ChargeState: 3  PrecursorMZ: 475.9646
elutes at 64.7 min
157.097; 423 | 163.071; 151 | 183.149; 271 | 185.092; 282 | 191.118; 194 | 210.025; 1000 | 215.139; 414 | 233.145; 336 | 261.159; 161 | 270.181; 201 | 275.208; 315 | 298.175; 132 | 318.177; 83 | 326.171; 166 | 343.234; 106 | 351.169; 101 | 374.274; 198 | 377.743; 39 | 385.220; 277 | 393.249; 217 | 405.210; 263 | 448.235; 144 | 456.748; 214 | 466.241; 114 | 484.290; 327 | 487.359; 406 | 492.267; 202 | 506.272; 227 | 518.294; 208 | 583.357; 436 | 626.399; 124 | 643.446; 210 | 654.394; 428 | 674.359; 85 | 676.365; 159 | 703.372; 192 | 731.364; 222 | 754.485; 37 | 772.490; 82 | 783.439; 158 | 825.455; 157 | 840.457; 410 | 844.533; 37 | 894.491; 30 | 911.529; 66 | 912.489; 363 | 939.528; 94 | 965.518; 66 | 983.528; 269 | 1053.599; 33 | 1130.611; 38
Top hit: DLRVVAEGVLVKK
Probability correct: 0.99
Modified residues: none; Formula: C64H116N18O18; Theoretical neutral mass: 1424.8715 Da; Bonds covered: 9 of 12; Measured neutral mass: 1424.872 Da; Order not fixed by the main ion series: D1-R3
Labelled peaks: 583.36 is b5; 654.39 is b6; 840.46 is b8; 487.36 is y4; 484.29 is b4; 275.21 is y2; 385.22 is b3; 643.45 is y6; 518.29 is b10-17^2; 270.18 is int VVA; 374.27 is y3; 783.44 is b7; 626.40 is a6; 939.53 is b9; 772.49 is y7; 911.53 is a9; 377.74 is y7-18^2; 754.49 is y7-18

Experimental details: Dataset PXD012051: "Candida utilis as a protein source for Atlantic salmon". Sample: Salmo salar. Cleavage enzyme: trypsin. Measurements were performed with Q Exactive as the instrument.